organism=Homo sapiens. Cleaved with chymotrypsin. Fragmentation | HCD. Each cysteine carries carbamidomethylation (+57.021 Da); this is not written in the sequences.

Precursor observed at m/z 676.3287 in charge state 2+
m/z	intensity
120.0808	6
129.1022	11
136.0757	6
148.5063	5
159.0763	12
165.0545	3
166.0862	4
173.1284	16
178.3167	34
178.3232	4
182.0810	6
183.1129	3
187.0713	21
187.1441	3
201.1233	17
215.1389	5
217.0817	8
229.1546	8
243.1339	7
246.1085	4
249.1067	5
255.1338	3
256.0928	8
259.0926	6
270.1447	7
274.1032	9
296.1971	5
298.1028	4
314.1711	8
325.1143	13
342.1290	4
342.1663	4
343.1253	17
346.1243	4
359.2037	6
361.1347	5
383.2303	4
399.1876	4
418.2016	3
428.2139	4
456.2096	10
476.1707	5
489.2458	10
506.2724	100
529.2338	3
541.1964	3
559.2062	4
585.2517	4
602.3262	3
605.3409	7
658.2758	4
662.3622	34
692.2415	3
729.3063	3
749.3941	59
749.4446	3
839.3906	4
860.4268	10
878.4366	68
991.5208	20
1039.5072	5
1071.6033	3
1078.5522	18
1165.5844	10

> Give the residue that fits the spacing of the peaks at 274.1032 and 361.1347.
Taking the difference yields 87.0315, in agreement with serine (S), residue mass 87.0320.

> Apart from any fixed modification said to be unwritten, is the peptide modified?
No, there is none to report.

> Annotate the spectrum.
immonium F 120.0808
a2 159.0763
y1 166.0862
int. SL-CO 173.1284
int. SL-H2O 183.1129
b2 187.0713
int. SL 201.1233
int. LE-CO 215.1389
int. ES 217.0817
int. LE 243.1339
a3 246.1085
b3-H2O 256.0928
b3 274.1032
b4-H2O 343.1253
b4 361.1347
b5-H2O 456.2096
y4-NH3 489.2458
y4 506.2724
b6-H2O 585.2517
y5 605.3409
y6 662.3622
b8-H2O 729.3063
y7 749.3941
y8-H2O 860.4268
y8 878.4366
y9 991.5208
y10 1078.5522
y11 1165.5844

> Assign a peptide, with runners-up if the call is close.
1. DASSLESGVPSRF [confident]

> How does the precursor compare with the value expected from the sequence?
With a calculated m/z of 676.3281, the error comes to +1.0 ppm.

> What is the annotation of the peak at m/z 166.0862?
Identity of m/z 166.0862: y1 - the last residue (F), charge 1+.

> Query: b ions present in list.
b2, b3 and b4.